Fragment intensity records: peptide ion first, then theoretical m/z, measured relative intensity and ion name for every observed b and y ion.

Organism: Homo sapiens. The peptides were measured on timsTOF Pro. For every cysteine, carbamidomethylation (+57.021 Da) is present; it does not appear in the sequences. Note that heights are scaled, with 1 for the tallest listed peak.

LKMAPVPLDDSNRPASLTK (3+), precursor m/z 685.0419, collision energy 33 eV
707.370 <1.00> [y13^2] / 805.431 <0.77> [y15^2] / 756.904 <0.74> [y14^2] / 444.264 <0.63> [b4] / 906.470 <0.60> [y17^2] / 373.227 <0.58> [b3] /
840.949 <0.50> [y16^2] / 1203.596 <0.42> [y11] / 846.941 <0.40> [b16^2] / 242.186 <0.38> [b2] / 640.385 <0.36> [b6] / 541.317 <0.33> [b5] /
616.366 <0.30> [y6] / 1413.733 <0.30> [y13] / 487.275 <0.29> [y9^2] / 1316.680 <0.27> [y12] / 973.543 <0.23> [y9] / 1088.569 <0.21> [y10]

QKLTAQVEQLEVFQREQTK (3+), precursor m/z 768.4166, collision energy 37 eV
513.783 <1.00> [b9^2] / 1028.545 <0.96> [b17^2] / 767.897 <0.70> [y12^2] / 1024.045 <0.66> [y17^2] / 542.330 <0.66> [b5] / 967.503 <0.63> [y16^2] /
936.490 <0.62> [y7] / 518.283 <0.58> [y8^2] / 916.979 <0.58> [y15^2] / 376.219 <0.58> [y3] / 881.460 <0.52> [y14^2] / 1026.558 <0.43> [b9] /
757.914 <0.07> [b13^2] / 1164.601 <0.07> [y9]

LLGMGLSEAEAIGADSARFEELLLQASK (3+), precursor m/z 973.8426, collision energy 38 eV
746.412 <1.00> [y13^2] / 924.497 <0.93> [y17^2] / 867.955 <0.65> [y16^2] / 1224.635 <0.65> [y23^2] / 585.343 <0.63> [b6] / 1131.060 <0.62> [b22^2] /
284.197 <0.60> [b3] / 1253.145 <0.58> [y24^2] / 702.896 <0.55> [y12^2] / 1060.055 <0.54> [y20^2] / 1024.537 <0.51> [y19^2] / 433.241 <0.49> [y4] /
872.455 <0.48> [b9] / 672.375 <0.46> [b7] / 546.325 <0.44> [y5] / 1168.092 <0.42> [y22^2] / 415.237 <0.40> [b4] / 472.259 <0.40> [b5] /
1185.618 <0.40> [b12] / 305.182 <0.36> [y3] / 1428.704 <0.20> [b15] / 1347.176 <0.18> [y26^2] / 1072.534 <0.06> [b11]

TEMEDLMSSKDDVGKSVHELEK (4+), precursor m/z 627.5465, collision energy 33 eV
678.344 <1.00> [y12^2] / 951.485 <0.77> [y17^2] / 742.391 <0.74> [y13^2] / 513.783 <0.67> [y9^2] / 785.907 <0.64> [y14^2] / 829.423 <0.61> [y15^2] /
894.943 <0.60> [y16^2] / 1152.491 <0.57> [b10] / 1073.520 <0.52> [y19^2] / 606.208 <0.47> [b5] / 563.317 <0.44> [y10^2] / 655.341 <0.40> [y5] /
1008.999 <0.40> [y18^2] / 1125.626 <0.39> [y10] / 1026.558 <0.39> [y9] / 389.239 <0.37> [y3] / 841.441 <0.37> [y7] / 1240.653 <0.33> [y11] /
754.409 <0.32> [y6] / 969.536 <0.30> [y8] / 518.282 <0.16> [y4]

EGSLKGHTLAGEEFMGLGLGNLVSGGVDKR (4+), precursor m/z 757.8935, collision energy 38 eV
359.696 <1.00> [y7^2] / 497.769 <0.82> [b10^2] / 590.801 <0.66> [b12^2] / 994.532 <0.66> [b10] / 794.377 <0.63> [b15^2] / 526.280 <0.62> [b11^2] /
992.993 <0.62> [b20^2] / 1271.707 <0.56> [y13] / 879.430 <0.55> [b17^2] / 728.857 <0.54> [b14^2] / 636.357 <0.50> [y13^2] / 607.846 <0.50> [y12^2] /
515.282 <0.49> [b5] / 817.453 <0.48> [y8] / 574.331 <0.48> [y5] / 709.363 <0.46> [b7] / 930.537 <0.45> [y9] / 721.410 <0.41> [y15^2] /
517.309 <0.39> [y4] / 718.384 <0.39> [y7] / 1050.015 <0.38> [b21^2] / 655.323 <0.36> [b13^2] / 355.185 <0.35> [b7^2] / 1044.580 <0.32> [y10] /
303.214 <0.21> [y2] / 631.352 <0.14> [y6] / 1101.601 <0.06> [y11]

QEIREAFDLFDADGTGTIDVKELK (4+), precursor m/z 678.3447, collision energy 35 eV
371.193 <1.00> [b3] / 616.403 <0.95> [y5] / 682.828 <0.78> [b11^2] / 854.894 <0.75> [b15^2] / 844.514 <0.74> [y7] / 517.334 <0.54> [y4] /
552.319 <0.50> [y10^2] / 731.430 <0.46> [y6] / 883.405 <0.40> [b16^2] / 1047.984 <0.35> [b19^2]

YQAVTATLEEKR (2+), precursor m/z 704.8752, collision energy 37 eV
292.129 <1.00> [b2] / 363.166 <0.96> [b3] / 561.299 <0.77> [y4] / 947.516 <0.74> [y8] / 674.383 <0.68> [y5] / 775.431 <0.68> [y6] /
1117.621 <0.65> [y10] / 846.468 <0.61> [y7] / 1046.584 <0.56> [y9] / 462.235 <0.53> [b4] / 563.282 <0.38> [b5] / 848.451 <0.36> [b8] /
634.320 <0.08> [b6]

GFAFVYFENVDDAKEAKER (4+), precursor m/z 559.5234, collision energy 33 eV
473.751 <1.00> [y8^2] / 637.820 <0.71> [y11^2] / 580.799 <0.60> [y10^2] / 775.876 <0.49> [y13^2] / 831.468 <0.47> [y7] / 522.271 <0.45> [b5] /
1061.522 <0.39> [y9] / 503.294 <0.35> [y4] / 632.336 <0.35> [y5] / 1403.676 <0.34> [y12] / 531.265 <0.27> [y9^2] / 1160.591 <0.19> [y10]

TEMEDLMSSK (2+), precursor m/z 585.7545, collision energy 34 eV
940.411 <1.00> [y8] / 362.138 <0.85> [b3] / 321.177 <0.73> [y3] / 680.328 <0.64> [y6] / 1069.454 <0.58> [y9] / 809.371 <0.55> [y7] /
452.217 <0.40> [y4] / 565.301 <0.29> [y5] / 491.181 <0.09> [b4]

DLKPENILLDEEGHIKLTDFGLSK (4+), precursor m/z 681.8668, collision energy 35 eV
844.928 <1.00> [y15^2] / 347.229 <0.87> [y3] / 810.436 <0.87> [b7] / 1008.572 <0.68> [y9] / 958.012 <0.51> [y17^2] / 787.415 <0.45> [y14^2] /
551.319 <0.44> [y5] / 1071.576 <0.44> [y19^2] / 767.393 <0.43> [y7] / 923.520 <0.40> [b8] / 901.470 <0.40> [y16^2] / 1014.554 <0.38> [y18^2] /
705.362 <0.35> [b12^2] / 666.346 <0.33> [y6] / 722.893 <0.33> [y13^2] / 880.477 <0.30> [y8] / 697.352 <0.28> [b6] / 1315.737 <0.24> [y12] /
583.309 <0.22> [b5] / 454.266 <0.15> [b4] / 658.372 <0.05> [y12^2]

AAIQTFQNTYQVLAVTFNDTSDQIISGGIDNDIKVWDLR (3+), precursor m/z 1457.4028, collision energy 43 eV
1446.722 <1.00> [y26^2] / 632.340 <0.82> [b6] / 1311.146 <0.70> [y23^2] / 1503.264 <0.68> [y27^2] / 485.272 <0.62> [b5] / 1648.869 <0.61> [b15] /
760.399 <0.48> [b7] / 589.309 <0.24> [y4] / 929.557 <0.21> [y7]

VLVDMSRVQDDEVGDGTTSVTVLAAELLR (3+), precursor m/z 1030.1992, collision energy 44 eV
694.330 <1.00> [b12^2] / 985.604 <0.83> [y9] / 601.367 <0.78> [y5] / 785.488 <0.77> [y7] / 900.497 <0.77> [b8] / 772.375 <0.76> [b14^2] /
401.287 <0.69> [y3] / 1095.050 <0.67> [y21^2] / 884.556 <0.66> [y8] / 1103.021 <0.61> [b21^2] / 851.473 <0.58> [y17^2] / 672.404 <0.53> [y6] /
1387.652 <0.53> [b12] / 1002.963 <0.50> [b19^2] / 1031.021 <0.43> [y20^2] / 1272.752 <0.42> [y12] / 1171.704 <0.19> [y11]

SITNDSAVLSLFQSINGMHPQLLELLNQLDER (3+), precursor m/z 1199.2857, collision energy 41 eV
1010.518 <1.00> [y17^2] / 887.458 <0.84> [y7] / 689.310 <0.69> [b7] / 901.463 <0.66> [b9] / 953.496 <0.64> [y16^2] / 788.378 <0.55> [b8] /
660.331 <0.51> [y5] / 531.241 <0.47> [b5] / 1101.579 <0.31> [b11] / 1129.585 <0.29> [y9] / 1248.647 <0.29> [b12]

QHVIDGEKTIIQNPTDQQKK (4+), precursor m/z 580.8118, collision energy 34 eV
1121.595 <1.00> [b10] / 646.352 <0.98> [y5] / 422.730 <0.92> [y7^2] / 844.452 <0.91> [y7] / 779.368 <0.87> [b7] / 531.325 <0.73> [y4] /
1008.511 <0.52> [b9] / 1086.554 <0.10> [y9]